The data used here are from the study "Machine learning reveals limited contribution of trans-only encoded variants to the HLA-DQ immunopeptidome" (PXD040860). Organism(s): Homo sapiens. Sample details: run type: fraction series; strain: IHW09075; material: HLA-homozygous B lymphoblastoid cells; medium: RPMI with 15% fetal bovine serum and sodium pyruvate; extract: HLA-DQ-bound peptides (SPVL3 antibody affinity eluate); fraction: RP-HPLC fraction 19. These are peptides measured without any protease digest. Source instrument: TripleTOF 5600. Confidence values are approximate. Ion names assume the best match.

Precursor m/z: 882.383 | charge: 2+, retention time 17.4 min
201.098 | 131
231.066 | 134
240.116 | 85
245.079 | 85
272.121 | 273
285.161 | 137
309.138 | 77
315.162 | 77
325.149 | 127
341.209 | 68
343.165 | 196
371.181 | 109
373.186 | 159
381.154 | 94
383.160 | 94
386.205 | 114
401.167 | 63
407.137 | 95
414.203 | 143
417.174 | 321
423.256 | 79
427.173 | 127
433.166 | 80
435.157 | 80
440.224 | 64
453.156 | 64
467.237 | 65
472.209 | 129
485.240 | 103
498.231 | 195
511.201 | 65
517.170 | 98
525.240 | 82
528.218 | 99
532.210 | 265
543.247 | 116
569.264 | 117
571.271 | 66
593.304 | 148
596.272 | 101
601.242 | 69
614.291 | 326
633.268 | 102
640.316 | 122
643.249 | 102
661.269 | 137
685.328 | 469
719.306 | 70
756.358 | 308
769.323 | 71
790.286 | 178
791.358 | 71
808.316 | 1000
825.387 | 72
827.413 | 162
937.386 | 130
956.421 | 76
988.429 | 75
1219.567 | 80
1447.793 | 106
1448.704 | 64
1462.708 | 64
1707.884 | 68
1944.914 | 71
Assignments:
- 808.316: y7+
- 937.386: y8+ +E
- 272.121: b3+ +AEA
- 401.167: b4+ +E
- 472.209: b5+ +A
- 543.247: b6+ +A
- 614.291: b7+ +A
- 685.328: b8+ +A
- 756.358: b9+ +A
- 827.413: b10+ +A
- 956.421: b11+ +E
- 790.286: y7-H2O+
- 383.160: b4-H2O+
- 525.240: b6-H2O+
- 596.272: b7-H2O+
- 285.161: AAAA internal
- 343.165: AEAA internal
- 435.157: GFDD internal
- 532.210: PGFDD internal
Hits:
#1 AEAEAAAAAAEPGFDDEE, probability 0.90
Chemical formula: C73H106N18O33
Theoretical neutral mass: 1762.7170 Da
Matched intensity: 48%
Bond coverage: 9 of 17
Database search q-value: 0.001
Species: Homo sapiens
Neutral mass: 1762.751 Da